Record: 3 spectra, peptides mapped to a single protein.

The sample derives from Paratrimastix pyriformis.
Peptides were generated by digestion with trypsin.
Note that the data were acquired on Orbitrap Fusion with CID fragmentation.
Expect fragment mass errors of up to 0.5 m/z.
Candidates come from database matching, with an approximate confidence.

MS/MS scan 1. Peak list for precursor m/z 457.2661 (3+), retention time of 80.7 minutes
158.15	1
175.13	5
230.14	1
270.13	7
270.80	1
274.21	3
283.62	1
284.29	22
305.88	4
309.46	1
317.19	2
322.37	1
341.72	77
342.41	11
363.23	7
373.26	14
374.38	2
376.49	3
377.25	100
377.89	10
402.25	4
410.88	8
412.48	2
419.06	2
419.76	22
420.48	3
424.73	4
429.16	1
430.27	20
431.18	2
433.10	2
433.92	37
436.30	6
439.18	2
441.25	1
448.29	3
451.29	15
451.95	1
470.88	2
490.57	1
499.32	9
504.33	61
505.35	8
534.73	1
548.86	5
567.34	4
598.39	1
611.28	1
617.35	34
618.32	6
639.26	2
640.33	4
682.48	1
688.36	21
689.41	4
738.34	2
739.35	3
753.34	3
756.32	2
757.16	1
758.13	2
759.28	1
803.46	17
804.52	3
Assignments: 175.13 = y1, 274.21 = y2, 284.29 = b3++, 341.72 = b4++, 373.26 = y3, 374.38 = y3 M+1, 377.25 = b5++, 424.73 = b6-H2O++, 430.27 = b2, 431.18 = b2 M+1, 433.92 = b6++, 451.29 = prec-H2O+++, 499.32 = b7++, 504.33 = y4, 505.35 = y4 M+1, 548.86 = b8++, 567.34 = b3, 617.35 = y5, 618.32 = y5 M+1, 688.36 = y6, 689.41 = y6 M+1, 753.34 = b5, 803.46 = y7, 804.52 = y7 M+1
Peptide matches:
1. (+229.16)-SLHDAIMVVR [high]

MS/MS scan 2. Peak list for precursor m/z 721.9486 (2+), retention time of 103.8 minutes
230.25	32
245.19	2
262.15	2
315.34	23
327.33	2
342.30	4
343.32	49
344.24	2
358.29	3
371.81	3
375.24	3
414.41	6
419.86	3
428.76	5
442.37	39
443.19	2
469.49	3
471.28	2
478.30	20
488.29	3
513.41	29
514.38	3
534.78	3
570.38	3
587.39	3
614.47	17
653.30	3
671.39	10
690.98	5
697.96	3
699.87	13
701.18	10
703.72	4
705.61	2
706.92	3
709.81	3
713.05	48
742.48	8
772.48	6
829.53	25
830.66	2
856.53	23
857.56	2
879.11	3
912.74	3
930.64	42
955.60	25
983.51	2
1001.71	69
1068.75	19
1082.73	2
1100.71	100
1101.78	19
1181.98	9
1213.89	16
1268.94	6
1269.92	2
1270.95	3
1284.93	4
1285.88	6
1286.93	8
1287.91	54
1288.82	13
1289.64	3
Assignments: 245.19 = y2-NH3, 262.15 = y2, 315.34 = a1, 343.32 = b1, 358.29 = y3-NH3, 375.24 = y3, 414.41 = a2, 442.37 = b2, 443.19 = b2 M+1, 471.28 = y4-NH3, 488.29 = y4, 513.41 = b3, 514.38 = b3 M+1, 570.38 = y5-NH3, 587.39 = y5, 614.47 = b4, 671.39 = b5, 713.05 = prec-H2O++, 742.48 = b6, 772.48 = y7, 829.53 = y8, 830.66 = y8 M+1, 856.53 = b7, 857.56 = b7 M+1, 930.64 = y9, 955.60 = b8, 1001.71 = y10, 1068.75 = b9, 1082.73 = y11-H2O, 1100.71 = y11, 1101.78 = y11 M+1, 1181.98 = b10, 1268.94 = b11, 1269.92 = b11 M+1
Peptide matches:
1. (+229.16)-IVATGANVILSR [high]

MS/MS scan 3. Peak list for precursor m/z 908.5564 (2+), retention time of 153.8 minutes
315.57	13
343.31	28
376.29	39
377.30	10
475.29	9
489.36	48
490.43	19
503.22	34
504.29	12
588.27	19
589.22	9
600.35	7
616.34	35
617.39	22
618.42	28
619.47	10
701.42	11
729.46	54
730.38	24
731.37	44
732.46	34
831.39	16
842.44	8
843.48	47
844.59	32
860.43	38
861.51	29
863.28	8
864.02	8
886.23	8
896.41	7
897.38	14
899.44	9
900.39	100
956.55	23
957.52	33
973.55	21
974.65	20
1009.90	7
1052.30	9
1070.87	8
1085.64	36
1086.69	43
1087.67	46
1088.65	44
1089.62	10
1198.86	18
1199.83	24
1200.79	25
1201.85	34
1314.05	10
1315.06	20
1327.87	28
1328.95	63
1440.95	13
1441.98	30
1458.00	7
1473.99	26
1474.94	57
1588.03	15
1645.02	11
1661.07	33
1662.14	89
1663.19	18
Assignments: 343.31 = b1, 376.29 = y1, 377.30 = y1 M+1, 475.29 = a2, 489.36 = y2, 490.43 = y2 M+1, 503.22 = b2, 504.29 = b2 M+1, 588.27 = a3, 600.35 = y3-H2O, 616.34 = b3, 618.42 = y3, 619.47 = y3 M+1, 701.42 = a4, 729.46 = b4, 730.38 = b4 M+1, 731.37 = y4, 842.44 = y5-H2O, 843.48 = b5, 844.59 = b5 M+1, 860.43 = y5, 899.44 = prec-H2O++, 900.39 = prec-NH3++, 956.55 = b6, 973.55 = y6, 1085.64 = b7, 1087.67 = y7, 1198.86 = b8, 1200.79 = y8, 1327.87 = b9, 1440.95 = b10, 1473.99 = y10
Peptide matches:
1. (+229.16)-IC(+57.02)LLNLELELK(+229.16) [high]

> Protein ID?
T-complex protein 1 subunit eta (PAPYR_10108, A0ABQ8U6R9).

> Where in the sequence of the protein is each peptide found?
ICLLNLELELK (215-225), IVATGANVILSR (259-270), SLHDAIMVVR (366-375).

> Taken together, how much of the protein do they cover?
6%, that is 33 of 537 residues.